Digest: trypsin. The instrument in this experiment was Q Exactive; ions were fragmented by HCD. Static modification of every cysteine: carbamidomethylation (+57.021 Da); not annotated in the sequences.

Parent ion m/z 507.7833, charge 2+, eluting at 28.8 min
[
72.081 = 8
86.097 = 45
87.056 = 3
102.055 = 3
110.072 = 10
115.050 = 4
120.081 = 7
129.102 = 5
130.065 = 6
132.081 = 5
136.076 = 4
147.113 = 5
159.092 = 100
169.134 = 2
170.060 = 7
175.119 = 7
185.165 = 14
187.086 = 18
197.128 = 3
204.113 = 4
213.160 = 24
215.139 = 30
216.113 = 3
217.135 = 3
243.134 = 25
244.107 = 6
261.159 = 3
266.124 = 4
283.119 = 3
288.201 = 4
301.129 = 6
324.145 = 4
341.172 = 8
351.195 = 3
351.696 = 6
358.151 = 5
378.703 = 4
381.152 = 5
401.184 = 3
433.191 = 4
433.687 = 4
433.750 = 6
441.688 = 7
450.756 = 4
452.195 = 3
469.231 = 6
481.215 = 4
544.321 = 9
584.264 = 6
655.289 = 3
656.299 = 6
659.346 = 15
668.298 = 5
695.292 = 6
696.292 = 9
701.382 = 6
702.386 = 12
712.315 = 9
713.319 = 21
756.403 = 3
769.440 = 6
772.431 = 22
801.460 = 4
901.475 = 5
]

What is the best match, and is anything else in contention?
LEIDQQLR (confidence 99%)

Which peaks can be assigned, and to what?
{"86.097": "immonium L/I", "102.055": "immonium E", "175.119": "y1", "215.139": "a2", "243.134": "b2", "288.201": "y2", "544.321": "y4", "659.346": "y5", "772.431": "y6", "901.475": "y7"}

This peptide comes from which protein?
Agenet-like domain-containing protein (PSYICH_LOCUS2203, A0A9P0CHW2), residues 400 to 407.

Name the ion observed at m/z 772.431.
m/z: 772.431 | Ion: y6 | Description: the last 6 residues (IDQQLR), charge 1+

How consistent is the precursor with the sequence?
Expected m/z 507.7826; deviation +1.5 ppm.